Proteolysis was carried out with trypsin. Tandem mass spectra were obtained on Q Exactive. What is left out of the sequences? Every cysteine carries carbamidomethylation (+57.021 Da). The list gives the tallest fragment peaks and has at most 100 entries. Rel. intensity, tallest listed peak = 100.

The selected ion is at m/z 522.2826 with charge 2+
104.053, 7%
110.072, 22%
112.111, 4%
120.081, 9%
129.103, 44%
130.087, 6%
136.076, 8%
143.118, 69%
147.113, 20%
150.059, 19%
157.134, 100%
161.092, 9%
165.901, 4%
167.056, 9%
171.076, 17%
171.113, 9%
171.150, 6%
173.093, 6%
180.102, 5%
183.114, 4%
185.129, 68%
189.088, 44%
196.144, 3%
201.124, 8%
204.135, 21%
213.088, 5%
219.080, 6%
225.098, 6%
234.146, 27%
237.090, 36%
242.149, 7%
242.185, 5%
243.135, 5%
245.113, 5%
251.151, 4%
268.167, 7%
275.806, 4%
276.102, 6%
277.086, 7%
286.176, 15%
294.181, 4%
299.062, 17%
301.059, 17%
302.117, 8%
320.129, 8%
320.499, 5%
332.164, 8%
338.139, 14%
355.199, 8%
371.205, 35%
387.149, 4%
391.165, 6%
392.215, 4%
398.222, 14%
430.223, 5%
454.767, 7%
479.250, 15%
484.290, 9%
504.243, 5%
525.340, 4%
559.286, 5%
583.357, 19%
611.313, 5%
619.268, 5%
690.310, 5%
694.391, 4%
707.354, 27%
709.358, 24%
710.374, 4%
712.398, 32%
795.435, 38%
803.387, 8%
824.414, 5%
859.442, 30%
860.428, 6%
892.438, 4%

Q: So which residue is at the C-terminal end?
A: K, that is, lysine.

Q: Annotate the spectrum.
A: 147.113 [y1 +K]; 234.146 [y2 +S]; 371.205 [y3 +H]; 484.290 [y4 +L]; 583.357 [y5 +V]; 712.398 [y6 +E]; 859.442 [y7 +M(ox)]; 430.223 [y7^2]; 185.129 [b2 +AL]; 332.164 [b3 +M(ox)]; 129.103 [y1-18]; 130.087 [y1-17]; 694.391 [y6-18]; 795.435 [y7-64]; 398.222 [y7-64^2]; 268.167 [b3-64]; 157.134 [a2]; 104.053 [immonium M]; 110.072 [immonium H]

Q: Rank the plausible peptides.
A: ALM(ox)EVLHSK - 99%